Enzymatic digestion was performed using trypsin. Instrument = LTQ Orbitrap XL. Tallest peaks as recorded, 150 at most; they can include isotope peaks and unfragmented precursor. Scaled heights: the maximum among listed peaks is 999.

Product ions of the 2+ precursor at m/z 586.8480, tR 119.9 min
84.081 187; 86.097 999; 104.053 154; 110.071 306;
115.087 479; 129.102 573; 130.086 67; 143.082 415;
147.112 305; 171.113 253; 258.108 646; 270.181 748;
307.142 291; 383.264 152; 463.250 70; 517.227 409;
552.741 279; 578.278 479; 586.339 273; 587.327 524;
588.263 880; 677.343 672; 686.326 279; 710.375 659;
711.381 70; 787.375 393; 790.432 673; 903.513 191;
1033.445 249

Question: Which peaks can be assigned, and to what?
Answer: 147.112 is y1+ +K, 463.250 is y5+, 578.278 is y6+ +N(deam), 677.343 is y7+ +V, 790.432 is y8+ +L, 903.513 is y9+ +I, 171.113 is b2+ +LG, 270.181 is b3+ +V, 383.264 is b4+ +I, 129.102 is y1-H2O+, 130.086 is y1-NH3+, 84.081 is imm(K-NH3), 86.097 is imm(L/I)

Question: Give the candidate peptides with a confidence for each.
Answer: LGVILVN(deam)SASAK - 98%

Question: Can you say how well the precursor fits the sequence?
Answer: The error is +0.2 ppm, given a calculated m/z of 586.8479.

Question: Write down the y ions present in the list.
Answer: y1, y5, y6, y7, y8 and y9.

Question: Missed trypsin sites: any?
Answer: The peptide contains none.

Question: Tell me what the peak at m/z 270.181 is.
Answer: m/z 270.181 represents b3+, namely the first 3 residues (LGV), charge 1+.